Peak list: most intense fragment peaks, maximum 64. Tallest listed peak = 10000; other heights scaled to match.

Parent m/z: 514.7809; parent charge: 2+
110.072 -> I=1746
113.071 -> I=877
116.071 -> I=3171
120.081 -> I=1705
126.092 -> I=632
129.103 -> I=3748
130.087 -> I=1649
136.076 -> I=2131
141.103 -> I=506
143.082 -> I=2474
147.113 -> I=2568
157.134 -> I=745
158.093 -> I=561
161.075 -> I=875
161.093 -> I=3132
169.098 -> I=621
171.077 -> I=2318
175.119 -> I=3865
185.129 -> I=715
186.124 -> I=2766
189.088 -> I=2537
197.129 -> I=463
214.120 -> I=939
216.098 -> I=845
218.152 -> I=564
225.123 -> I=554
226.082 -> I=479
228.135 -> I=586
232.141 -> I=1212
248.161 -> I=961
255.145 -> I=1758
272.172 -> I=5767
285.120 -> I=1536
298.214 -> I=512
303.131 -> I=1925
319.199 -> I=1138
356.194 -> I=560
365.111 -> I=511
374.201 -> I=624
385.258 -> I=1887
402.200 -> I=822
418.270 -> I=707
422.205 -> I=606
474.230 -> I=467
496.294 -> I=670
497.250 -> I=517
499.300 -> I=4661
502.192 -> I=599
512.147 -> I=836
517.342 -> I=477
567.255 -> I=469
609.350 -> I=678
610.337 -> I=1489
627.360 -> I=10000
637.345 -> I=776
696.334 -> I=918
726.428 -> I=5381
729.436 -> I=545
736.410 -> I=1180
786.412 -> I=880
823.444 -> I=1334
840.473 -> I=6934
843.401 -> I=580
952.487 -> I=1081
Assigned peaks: y1 at 175.119 | y2 at 272.172 | y3 at 385.258 | y4 at 499.300 | y5 at 627.360 | y6 at 726.428 | y7 at 840.473 | b2 at 189.088 | b3 at 303.131 | b4 at 402.200 | y1-NH3 at 158.093 | y2-NH3 at 255.145 | y5-NH3 at 610.337 | y7-NH3 at 823.444 | b2-H2O at 171.077 | b3-H2O at 285.120 | a2 at 161.093 | int(NV-CO) at 186.124 | int(NV) at 214.120 | int(TN) at 216.098 | int(VQ) at 228.135 | int(QNL) at 356.194
Possible identities:
  STNVQNLPR (secure, 99%)
Modifications: none | Matched intensity: 59% | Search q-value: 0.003 | Protein's organism: Bombyx mori | Measured neutral mass: 1027.547 Da | Residues whose order the peaks leave open: S1-T2

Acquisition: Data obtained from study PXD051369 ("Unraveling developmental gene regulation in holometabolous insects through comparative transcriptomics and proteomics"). Biological source: Bombyx mori. The sample: material: whole animal; time: pupa, day 3 post-pupation; stage: pupa. Cleavage enzyme: trypsin. Setup: Orbitrap Exploris 480, HCD.